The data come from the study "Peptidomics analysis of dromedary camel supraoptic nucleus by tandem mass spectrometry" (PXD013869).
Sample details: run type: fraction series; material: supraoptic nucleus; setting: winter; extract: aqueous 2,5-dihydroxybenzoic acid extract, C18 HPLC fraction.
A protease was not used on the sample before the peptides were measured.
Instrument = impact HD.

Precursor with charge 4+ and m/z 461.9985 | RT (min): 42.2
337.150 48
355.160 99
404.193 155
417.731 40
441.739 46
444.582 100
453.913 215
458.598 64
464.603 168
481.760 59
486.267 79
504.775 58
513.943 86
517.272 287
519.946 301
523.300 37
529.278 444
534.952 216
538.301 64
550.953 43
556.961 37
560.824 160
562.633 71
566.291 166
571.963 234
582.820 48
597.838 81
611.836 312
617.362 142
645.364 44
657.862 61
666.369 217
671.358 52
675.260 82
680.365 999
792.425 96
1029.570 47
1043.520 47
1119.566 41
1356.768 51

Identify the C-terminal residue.
That is leucine or isoleucine (L/I).

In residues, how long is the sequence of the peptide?
15 residues.

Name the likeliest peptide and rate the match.
#1 VRTGTYRQLFHPEQL [firm]

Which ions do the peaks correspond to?
337.150 PEQ-H2O internal
355.160 PEQ internal
417.731 b7^2
453.913 b11^3
481.760 b8^2
486.267 b12^3
529.278 b13^3
538.301 b9^2
571.963 b14^3
611.836 b10^2
671.358 b11-H2O^2
680.365 b11^2

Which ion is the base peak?
m/z 680.365 is labelled b11^2, which refers to the first 11 residues (VRTGTYRQLFH), charge 2+.